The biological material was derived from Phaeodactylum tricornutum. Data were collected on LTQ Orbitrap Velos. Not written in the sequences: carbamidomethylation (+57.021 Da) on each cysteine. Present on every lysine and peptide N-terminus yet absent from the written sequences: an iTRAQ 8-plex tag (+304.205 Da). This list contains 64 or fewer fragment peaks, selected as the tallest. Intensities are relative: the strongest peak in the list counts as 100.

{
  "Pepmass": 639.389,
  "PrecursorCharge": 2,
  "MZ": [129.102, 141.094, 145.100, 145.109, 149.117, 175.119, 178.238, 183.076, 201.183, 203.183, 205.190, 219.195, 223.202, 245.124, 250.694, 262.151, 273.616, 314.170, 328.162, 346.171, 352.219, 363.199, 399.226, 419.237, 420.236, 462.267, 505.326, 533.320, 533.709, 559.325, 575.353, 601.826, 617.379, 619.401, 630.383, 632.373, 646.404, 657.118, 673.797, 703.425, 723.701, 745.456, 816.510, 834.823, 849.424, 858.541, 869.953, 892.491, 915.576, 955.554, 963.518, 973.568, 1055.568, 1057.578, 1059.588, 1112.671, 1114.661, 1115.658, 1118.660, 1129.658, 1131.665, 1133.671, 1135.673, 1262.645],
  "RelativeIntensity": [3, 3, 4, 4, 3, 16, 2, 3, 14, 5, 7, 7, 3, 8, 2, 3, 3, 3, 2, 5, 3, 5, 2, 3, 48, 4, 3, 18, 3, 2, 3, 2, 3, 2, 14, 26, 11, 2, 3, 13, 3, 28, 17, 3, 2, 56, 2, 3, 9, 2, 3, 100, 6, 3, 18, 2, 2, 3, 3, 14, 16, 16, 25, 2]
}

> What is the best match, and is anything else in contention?
DIIGLVTSR, very high, 99%

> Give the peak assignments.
[(175.12, "y(1)"), (262.15, "y(2)"), (363.20, "y(3)"), (462.27, "y(4)"), (575.35, "y(5)"), (632.37, "y(6)"), (745.46, "y(7)"), (858.54, "y(8)"), (420.24, "b(1)"), (533.32, "b(2)"), (646.40, "b(3)"), (703.43, "b(4)"), (816.51, "b(5)"), (915.58, "b(6)"), (245.12, "y(2)-NH3"), (346.17, "y(3)-NH3"), (505.33, "a(2)"), (630.38, "prec-H2O^2")]

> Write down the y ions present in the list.
y1, y2, y3, y4, y5, y6, y7 and y8.